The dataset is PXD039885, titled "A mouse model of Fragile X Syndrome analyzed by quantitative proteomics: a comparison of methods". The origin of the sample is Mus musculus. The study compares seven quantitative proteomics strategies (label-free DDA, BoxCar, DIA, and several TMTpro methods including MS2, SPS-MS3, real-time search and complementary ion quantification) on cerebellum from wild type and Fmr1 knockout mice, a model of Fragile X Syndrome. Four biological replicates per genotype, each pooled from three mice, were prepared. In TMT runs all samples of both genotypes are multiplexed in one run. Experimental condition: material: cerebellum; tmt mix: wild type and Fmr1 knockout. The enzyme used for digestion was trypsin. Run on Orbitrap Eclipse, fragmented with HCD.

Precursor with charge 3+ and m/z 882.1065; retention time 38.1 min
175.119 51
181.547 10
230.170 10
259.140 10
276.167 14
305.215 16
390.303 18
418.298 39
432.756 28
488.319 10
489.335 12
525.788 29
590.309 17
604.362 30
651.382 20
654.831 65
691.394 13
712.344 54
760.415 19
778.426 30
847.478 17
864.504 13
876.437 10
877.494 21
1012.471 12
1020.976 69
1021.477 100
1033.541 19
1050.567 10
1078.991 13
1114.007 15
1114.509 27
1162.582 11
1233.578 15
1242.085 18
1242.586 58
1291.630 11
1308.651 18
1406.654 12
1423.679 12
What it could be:
1. (tmtpro)-IADSSVQTDDEEGEGRYLVTR (confidence 0.99)
Error: +1.1 ppm
Explained intensity: 89%
Bonds covered: 15 of 20
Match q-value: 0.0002
From protein: Protein bassoon (Bsn, O88737)
Species: Mus musculus
Ion assignments: 175.119 y1, 259.140 y2-NH3, 276.167 y2, 305.215 cleaved tag, 390.303 a1, 418.298 b1, 432.756 y7 2+, 488.319 y4, 489.335 b2, 525.788 y9 2+, 590.309 y10 2+, 604.362 b3, 651.382 y5, 654.831 y11 2+, 691.394 b4, 712.344 y12 2+, 760.415 b5-H2O, 778.426 b5, 847.478 y7-NH3, 864.504 y7, 876.437 parent-NH3 3+, 877.494 b6, 1012.471 y18-NH3 2+, 1020.976 y18 2+, 1021.477 y18 2+ iso1, 1033.541 y9-NH3, 1050.567 y9, 1078.991 b17 2+, 1114.007 y20 2+, 1114.509 y20 2+ iso1, 1162.582 y10-NH3, 1291.630 y11-NH3, 1308.651 y11, 1406.654 y12-NH3, 1423.679 y12